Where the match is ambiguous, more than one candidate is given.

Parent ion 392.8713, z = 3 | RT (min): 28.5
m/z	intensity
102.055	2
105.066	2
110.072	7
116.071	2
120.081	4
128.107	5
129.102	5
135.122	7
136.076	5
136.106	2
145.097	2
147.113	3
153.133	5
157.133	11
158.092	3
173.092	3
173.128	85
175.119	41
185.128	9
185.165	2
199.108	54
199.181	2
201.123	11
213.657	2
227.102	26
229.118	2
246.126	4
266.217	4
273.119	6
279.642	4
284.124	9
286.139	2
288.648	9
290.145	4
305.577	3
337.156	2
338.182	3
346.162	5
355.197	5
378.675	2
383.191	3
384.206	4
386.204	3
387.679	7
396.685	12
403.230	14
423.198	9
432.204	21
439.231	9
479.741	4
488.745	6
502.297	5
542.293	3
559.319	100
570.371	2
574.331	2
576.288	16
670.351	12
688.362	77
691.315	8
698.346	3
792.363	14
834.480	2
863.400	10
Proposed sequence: SIIATDHTYR (prob. 99%)
Modified residues: none; Calculated monoisotopic mass: 1175.5935 Da; Mass error: -1.2 ppm; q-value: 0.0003; Protein match: Collagen alpha-1(VI) chain (Col6a1, Q04857); Protein positions: 200-209; Taxon: Mus musculus; Observed mass: 1175.592 Da
Peak identities:
102.055	2	?
105.066	2	?
110.072	7	Imm-H
116.071	2	?
120.081	4	?
128.107	5	?
129.102	5	?
135.122	7	?
136.076	5	Imm-Y
136.106	2	?
145.097	2	internal-AT-CO
147.113	3	?
153.133	5	?
157.133	11	internal-IA-CO
158.092	3	y1-NH3
173.092	3	internal-AT
173.128	85	a2
175.119	41	y1
185.128	9	internal-IA
185.165	2	?
199.108	54	?
199.181	2	?
201.123	11	b2
213.657	2	?
227.102	26	?
229.118	2	?
246.126	4	?
266.217	4	?
273.119	6	?
279.642	4	y4-H2O++
284.124	9	?
286.139	2	?
288.648	9	y4++
290.145	4	?
305.577	3	?
337.156	2	y5-H2O++
338.182	3	y2
346.162	5	y5++
355.197	5	?
378.675	2	?
383.191	3	?
384.206	4	?
386.204	3	?
387.679	7	y6-H2O++
396.685	12	y6++
403.230	14	?
423.198	9	y7-H2O++
432.204	21	y7++
439.231	9	y3
479.741	4	y8-H2O++
488.745	6	y8++
502.297	5	?
542.293	3	?
559.319	100	?
570.371	2	?
574.331	2	?
576.288	16	y4
670.351	12	?
688.362	77	?
691.315	8	y5
698.346	3	?
792.363	14	y6
834.480	2	?
863.400	10	y7

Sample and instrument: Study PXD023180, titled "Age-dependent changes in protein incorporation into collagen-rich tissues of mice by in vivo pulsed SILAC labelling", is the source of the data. Biological source: Mus musculus. Sample conditions: treatment: pulsed SILAC heavy lysine diet. Digestion: trypsin. The peptide ions were fragmented by HCD.